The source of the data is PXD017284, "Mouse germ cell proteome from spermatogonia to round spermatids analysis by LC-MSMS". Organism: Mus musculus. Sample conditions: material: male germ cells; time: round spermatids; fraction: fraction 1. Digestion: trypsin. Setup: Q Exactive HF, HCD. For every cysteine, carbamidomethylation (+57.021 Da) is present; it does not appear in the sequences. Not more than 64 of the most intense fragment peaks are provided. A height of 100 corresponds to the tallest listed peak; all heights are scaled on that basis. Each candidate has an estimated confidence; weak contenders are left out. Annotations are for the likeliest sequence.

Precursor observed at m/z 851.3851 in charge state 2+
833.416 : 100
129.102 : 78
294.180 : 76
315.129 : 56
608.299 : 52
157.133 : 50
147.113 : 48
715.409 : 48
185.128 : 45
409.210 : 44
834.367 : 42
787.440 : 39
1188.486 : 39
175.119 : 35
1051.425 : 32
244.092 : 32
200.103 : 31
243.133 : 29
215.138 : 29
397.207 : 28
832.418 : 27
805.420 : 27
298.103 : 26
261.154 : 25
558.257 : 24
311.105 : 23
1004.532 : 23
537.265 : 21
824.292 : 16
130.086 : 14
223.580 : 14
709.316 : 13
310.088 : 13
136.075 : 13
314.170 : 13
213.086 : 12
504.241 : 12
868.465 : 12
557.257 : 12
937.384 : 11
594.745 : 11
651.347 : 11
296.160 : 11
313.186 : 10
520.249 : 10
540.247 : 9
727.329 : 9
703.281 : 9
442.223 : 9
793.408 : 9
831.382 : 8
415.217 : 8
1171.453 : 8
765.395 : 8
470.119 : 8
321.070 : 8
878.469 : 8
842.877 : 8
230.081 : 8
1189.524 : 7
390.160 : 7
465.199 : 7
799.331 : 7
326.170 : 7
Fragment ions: y1-H2O 129.10 | y1-NH3 130.09 | y1 147.11 | a2 157.13 | b2 185.13 | y2 261.15 | b3-H2O 296.16 | b3 314.17 | b4-H2O 397.21 | b4 415.22 | y4 504.24 | y9++ 594.75 | b6 651.35 | b7 765.40 | y6 824.29 | parent-NH3++ 842.88 | b8 878.47 | y7 937.38 | y8 1051.43 | y9-NH3 1171.45 | y9 1188.49
Best candidate: AIETVHNLCCNENK
Conf.: 0.99
Elemental formula: C68H112N22O25S2; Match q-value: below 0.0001; Stretches of unproven order: A1-I2, N11-E12